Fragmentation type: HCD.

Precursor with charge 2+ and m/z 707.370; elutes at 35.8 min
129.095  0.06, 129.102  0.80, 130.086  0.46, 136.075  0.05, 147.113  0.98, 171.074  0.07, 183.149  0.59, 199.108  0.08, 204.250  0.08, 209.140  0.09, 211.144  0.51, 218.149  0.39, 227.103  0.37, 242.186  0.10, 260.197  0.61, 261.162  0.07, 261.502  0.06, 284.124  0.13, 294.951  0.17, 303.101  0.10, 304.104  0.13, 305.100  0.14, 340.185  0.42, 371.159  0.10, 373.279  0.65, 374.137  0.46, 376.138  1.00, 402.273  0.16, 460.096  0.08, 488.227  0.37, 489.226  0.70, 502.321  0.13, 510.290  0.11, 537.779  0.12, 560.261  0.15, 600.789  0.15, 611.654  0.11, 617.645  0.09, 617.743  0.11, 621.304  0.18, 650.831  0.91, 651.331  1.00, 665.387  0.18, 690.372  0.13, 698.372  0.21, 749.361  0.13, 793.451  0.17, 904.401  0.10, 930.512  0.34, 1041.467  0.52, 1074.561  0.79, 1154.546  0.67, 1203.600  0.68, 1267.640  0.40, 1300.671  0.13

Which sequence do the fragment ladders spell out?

Neutral mass 1412.725 Da (precursor m/z 707.370, 2+).

y series, C-terminal residue first, counted from water plus a proton (19.018):
y1 147.113: +128.095 = K
y2 260.197: +113.084 = L/I
y3 373.279: +113.082 = L/I
y4 502.321: +129.042 = E
y5 665.387: +163.066 = Y
y6 793.451: +128.064 = Q
y7 930.512: +137.061 = H
y9 1074.561: +144.049 = maybe G + S; order not shown
y10 1203.600: +129.039 = E
y11 1300.671: +97.071 = P
Whole peptide (MH+) minus the last y ion: 113.06 = L/I

b-ion series, N-terminus onward, starting at 1.007 (a proton):
b2 211.144: +210.137 = maybe L/I + P; order not shown
b3 340.185: +129.041 = E
b(n) 621.304: +281.119 = an unresolved gap
b(n) 749.361: +128.057 = Q
b(n) 1041.467: +292.106 = maybe E + Y; order not shown
b(n) 1154.546: +113.079 = L/I
b(n) 1267.640: +113.094 = L/I
Between the last b ion and the whole peptide (MH+ - H2O): 128.08 = K

The steps fix LPE<gap 144.049>HQYELLK, where a mass stands for residues that they leave open. L stands for leucine or isoleucine, which have the same mass.

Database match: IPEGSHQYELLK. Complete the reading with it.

144.049: GS, 144.053 by calculation
Calculated mass 1412.730 Da; observed 1412.725 Da.

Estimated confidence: 0.99
Fragment annotation: 129.10: y1-H2O; 130.09: y1-NH3; 136.08: imm. Y; 147.11: y1; 183.15: a2; 199.11: internal PE-CO; 211.14: b2; 227.10: internal PE; 242.19: y2-H2O; 260.20: y2; 284.12: internal PEG; 340.19: b3; 371.16: internal PEGS; 373.28: y3; 502.32: y4; 537.78: y9++; 621.30: b6; 650.83: y11++; 651.33: y11++ isotope; 665.39: y5; 698.37: prec-H2O++; 749.36: b7; 793.45: y6; 930.51: y7; 1041.47: b9; 1074.56: y9; 1154.55: b10; 1203.60: y10; 1267.64: b11; 1300.67: y11